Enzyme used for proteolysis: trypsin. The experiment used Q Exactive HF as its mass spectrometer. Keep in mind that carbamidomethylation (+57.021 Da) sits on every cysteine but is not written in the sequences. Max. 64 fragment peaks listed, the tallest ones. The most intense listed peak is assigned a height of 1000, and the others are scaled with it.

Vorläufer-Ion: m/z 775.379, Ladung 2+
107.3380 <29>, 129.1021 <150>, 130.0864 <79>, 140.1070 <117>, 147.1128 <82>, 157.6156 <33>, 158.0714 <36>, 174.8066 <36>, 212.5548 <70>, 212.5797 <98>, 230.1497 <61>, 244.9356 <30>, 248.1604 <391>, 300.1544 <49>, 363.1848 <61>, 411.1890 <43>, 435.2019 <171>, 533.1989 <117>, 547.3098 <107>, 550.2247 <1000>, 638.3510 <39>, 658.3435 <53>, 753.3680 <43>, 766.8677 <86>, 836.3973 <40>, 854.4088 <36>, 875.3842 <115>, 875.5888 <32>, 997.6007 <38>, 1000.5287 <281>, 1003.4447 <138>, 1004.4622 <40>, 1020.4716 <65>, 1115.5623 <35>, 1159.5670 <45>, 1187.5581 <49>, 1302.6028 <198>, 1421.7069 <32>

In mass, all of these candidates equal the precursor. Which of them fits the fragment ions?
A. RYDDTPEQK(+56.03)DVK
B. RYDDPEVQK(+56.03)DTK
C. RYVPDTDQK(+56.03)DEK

Best fit: B

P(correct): 90%
Assignments:
y1-H2O 129.1021
y1-NH3 130.0864
y1 147.1128
y2-H2O 230.1497
y2 248.1604
K(+56.03)D internal 300.1544
y3 363.1848
b3 435.2019
b4-NH3 533.1989
y4 547.3098
b4 550.2247
PEVQK(+56.03) internal 638.3510
y5-NH3 658.3435
p-NH3++ 766.8677
b7 875.3842
y8 1000.5287
b8 1003.4447
y9 1115.5623
a9 1159.5670
b9 1187.5581
b10 1302.6028